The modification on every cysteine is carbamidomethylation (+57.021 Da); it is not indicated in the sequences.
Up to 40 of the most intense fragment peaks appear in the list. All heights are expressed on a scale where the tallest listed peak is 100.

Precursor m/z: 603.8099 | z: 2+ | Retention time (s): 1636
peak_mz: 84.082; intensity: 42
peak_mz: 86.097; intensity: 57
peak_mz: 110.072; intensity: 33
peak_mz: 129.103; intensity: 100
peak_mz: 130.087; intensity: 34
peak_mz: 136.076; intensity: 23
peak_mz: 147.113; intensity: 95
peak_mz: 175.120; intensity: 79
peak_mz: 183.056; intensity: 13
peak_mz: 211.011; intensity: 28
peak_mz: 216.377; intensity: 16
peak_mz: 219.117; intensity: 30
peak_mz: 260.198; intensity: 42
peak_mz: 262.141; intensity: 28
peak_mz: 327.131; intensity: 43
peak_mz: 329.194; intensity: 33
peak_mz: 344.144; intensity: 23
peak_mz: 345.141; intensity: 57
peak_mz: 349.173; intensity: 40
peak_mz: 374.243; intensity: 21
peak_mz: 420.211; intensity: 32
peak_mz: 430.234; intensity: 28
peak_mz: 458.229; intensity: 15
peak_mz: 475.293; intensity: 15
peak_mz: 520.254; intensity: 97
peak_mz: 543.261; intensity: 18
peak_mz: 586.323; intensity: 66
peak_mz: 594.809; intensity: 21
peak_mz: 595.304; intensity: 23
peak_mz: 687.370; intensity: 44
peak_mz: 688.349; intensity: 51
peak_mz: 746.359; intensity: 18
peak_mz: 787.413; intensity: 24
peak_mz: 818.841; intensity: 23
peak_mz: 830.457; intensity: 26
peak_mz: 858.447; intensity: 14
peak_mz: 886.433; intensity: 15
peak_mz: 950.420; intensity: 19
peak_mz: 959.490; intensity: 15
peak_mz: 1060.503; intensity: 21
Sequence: RFTDPAVASDK
Conf.: 99%
Precursor mass error: +1.0 ppm | Intensity explained: 49% | Backbone bonds with an ion: 6 of 10 | Species: Ectocarpus siliculosus
Fragment annotation: [(84.082, "immonium K-NH3"), (129.103, "y1-H2O"), (130.087, "y1-NH3"), (147.113, "y1"), (262.141, "y2"), (349.173, "y3"), (420.211, "y4"), (520.254, "b4"), (594.809, "p-H2O++"), (595.304, "p-NH3++"), (687.370, "y7"), (688.349, "b6"), (787.413, "b7"), (830.457, "a8"), (858.447, "b8"), (1060.503, "b10")]

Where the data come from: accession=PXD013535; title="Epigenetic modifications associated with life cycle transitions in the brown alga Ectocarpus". Organism: Ectocarpus siliculosus. Experimental condition: strain: Ec32; material: histones from isolated nuclei; extract: acid-extracted histones, SDS-PAGE gel band, protease digest. Enzyme used for proteolysis: trypsin. Fragmentation was carried out by HCD, with Q Exactive HF-X as the instrument.